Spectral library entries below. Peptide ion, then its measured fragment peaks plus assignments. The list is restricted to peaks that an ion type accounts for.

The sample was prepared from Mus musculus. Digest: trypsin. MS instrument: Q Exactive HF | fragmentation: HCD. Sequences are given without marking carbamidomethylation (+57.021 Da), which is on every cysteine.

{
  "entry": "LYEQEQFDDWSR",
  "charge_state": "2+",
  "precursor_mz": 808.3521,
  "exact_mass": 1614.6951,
  "productMz": [120.081, 136.075, 158.092, 159.092, 175.119, 230.113, 240.097, 245.122, 249.159, 258.108, 262.150, 265.117, 274.117, 277.154, 293.112, 369.138, 386.164, 387.152, 388.185, 406.198, 421.170, 448.229, 534.255, 550.215, 563.255, 596.754, 663.296, 678.280, 825.350, 935.405, 936.385, 953.407, 1064.437, 1082.450, 1192.494, 1193.480, 1210.510, 1321.541, 1339.554, 1502.606],
  "I": [0.04, 1.00, 0.06, 0.06, 0.24, 0.06, 0.32, 0.05, 0.99, 0.20, 0.42, 0.10, 0.02, 0.44, 0.17, 0.16, 0.05, 0.05, 0.02, 0.11, 0.06, 0.48, 0.02, 0.02, 0.39, 0.10, 0.02, 0.33, 0.46, 0.08, 0.19, 0.38, 0.10, 0.49, 0.05, 0.17, 0.32, 0.12, 0.40, 0.08],
  "ann": ["imm. F", "imm. Y", "y1-NH3", "imm. W", "y1", "int. EQ-CO", "int. EQ-H2O", "y2-NH3", "a2", "int. EQ", "y2", "int. YE-CO", "int. WS", "b2", "int. YE", "int. EQE-H2O", "int. QEQ", "int. EQE", "b3-H2O", "b3", "int. YEQ", "y3", "b4", "int. YEQE", "y4", "y9-H2O^2", "b5", "y5", "y6", "y7-H2O", "y7-NH3", "y7", "y8-H2O", "y8", "y9-H2O", "y9-NH3", "y9", "y10-H2O", "y10", "y11"]
}
Certainty: firm

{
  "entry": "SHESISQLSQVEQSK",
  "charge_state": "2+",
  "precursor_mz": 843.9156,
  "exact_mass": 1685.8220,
  "productMz": [129.102, 130.086, 147.112, 197.103, 207.087, 216.099, 225.098, 234.144, 267.108, 336.130, 344.194, 345.175, 354.139, 362.202, 423.161, 441.172, 473.232, 491.245, 526.261, 536.244, 554.256, 590.314, 623.279, 641.289, 718.371, 751.335, 769.349, 800.406, 805.401, 882.429, 918.488, 1046.542, 1097.519, 1133.576, 1246.665, 1325.625, 1333.694, 1462.735],
  "I": [0.12, 0.05, 0.08, 0.11, 0.06, 0.08, 1.00, 0.17, 0.05, 0.06, 0.07, 0.07, 0.43, 0.09, 0.19, 0.25, 0.09, 0.18, 0.06, 0.17, 0.08, 0.13, 0.04, 0.08, 0.06, 0.06, 0.08, 0.05, 0.18, 0.10, 0.14, 0.06, 0.05, 0.32, 0.08, 0.06, 0.22, 0.20],
  "ann": ["y1-H2O", "y1-NH3", "y1", "a2", "b2-H2O", "int. SQ", "b2", "y2", "int. HE", "b3-H2O", "y3-H2O", "y3-NH3", "b3", "y3", "b4-H2O", "b4", "y4-H2O", "y4", "a5", "b5-H2O", "b5", "y5", "b6-H2O", "b6", "y6", "b7-H2O", "b7", "y14^2", "y7", "b8", "y8", "y9", "b10", "y10", "y11", "b12", "y12", "y13"]
}
Certainty: firm